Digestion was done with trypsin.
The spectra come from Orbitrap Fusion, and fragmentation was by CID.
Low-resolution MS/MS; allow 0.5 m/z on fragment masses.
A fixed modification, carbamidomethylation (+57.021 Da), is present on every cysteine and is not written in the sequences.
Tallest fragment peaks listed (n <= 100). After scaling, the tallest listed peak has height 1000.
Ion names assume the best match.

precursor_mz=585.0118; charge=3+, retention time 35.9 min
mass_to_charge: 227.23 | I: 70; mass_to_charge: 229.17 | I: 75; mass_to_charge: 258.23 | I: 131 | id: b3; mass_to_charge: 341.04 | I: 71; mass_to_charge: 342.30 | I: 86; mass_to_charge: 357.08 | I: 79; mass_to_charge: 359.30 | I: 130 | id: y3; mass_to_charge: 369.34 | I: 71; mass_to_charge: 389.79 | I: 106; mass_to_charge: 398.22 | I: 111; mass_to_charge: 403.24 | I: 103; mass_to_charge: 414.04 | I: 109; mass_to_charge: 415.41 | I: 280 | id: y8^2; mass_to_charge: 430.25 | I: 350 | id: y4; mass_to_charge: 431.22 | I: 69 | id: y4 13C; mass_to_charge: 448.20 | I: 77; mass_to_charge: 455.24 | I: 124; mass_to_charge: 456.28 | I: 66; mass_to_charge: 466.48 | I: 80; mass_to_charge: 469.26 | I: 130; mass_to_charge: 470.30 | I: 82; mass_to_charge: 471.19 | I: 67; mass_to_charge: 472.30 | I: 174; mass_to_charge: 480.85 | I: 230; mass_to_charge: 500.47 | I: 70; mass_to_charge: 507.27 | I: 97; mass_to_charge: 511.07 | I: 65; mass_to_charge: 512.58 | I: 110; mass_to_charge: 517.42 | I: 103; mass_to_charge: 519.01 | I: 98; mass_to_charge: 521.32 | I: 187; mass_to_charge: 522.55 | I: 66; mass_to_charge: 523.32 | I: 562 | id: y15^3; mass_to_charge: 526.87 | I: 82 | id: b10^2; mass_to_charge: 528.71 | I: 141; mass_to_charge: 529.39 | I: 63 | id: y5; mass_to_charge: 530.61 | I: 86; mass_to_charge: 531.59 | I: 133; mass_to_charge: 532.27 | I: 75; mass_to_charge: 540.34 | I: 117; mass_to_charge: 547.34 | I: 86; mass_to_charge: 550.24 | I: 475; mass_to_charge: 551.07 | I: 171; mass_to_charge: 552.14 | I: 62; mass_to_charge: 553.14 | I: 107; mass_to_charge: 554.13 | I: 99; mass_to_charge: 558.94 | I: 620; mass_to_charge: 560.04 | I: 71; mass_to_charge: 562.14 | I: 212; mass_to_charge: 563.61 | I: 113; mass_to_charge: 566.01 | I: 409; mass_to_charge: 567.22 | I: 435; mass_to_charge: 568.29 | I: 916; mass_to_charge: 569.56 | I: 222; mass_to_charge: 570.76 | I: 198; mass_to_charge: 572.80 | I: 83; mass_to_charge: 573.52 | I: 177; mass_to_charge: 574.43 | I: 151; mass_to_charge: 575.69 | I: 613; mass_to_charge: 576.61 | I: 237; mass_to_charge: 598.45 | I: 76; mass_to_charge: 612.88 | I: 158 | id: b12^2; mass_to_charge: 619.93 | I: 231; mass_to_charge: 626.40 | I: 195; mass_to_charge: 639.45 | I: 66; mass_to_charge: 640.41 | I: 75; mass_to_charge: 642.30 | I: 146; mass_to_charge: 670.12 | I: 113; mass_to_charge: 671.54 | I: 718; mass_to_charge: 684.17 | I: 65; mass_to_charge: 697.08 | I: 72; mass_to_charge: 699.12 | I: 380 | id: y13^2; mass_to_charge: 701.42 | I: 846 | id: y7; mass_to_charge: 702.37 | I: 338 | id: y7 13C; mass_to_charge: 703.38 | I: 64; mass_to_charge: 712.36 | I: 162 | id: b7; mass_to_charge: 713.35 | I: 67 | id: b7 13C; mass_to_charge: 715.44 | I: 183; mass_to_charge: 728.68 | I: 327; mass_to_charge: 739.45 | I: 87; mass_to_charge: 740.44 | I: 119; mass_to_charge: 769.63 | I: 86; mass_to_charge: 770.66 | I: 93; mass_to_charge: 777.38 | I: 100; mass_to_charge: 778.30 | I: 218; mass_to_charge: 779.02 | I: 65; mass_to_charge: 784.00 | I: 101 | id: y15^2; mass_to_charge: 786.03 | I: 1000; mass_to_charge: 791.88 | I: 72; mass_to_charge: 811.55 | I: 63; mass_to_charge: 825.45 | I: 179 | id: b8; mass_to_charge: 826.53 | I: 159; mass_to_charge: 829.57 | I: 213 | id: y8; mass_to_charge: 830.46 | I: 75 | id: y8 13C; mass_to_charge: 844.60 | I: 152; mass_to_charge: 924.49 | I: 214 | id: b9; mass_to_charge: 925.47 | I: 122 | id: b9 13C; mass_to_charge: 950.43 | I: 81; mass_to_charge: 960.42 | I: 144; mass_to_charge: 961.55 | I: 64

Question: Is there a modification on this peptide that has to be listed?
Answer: No reportable modification.

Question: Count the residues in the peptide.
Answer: The peptide has 17 residues.

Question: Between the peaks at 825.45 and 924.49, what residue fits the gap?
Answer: The difference is 99.04, which corresponds to valine (V), residue mass 99.07.

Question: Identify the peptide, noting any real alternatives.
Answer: ADAVKQVLVKDGVAPSR
Est. probability: 99%

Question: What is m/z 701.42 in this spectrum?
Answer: m/z 701.42, ion y7, the last 7 residues (DGVAPSR), charge 1+.

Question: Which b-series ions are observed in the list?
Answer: b3, b7, b8, b9, b10 and b12.

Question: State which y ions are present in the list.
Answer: y3, y4, y5, y7, y8, y13 and y15.

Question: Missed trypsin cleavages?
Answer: It contains 2, located after K5 and K10.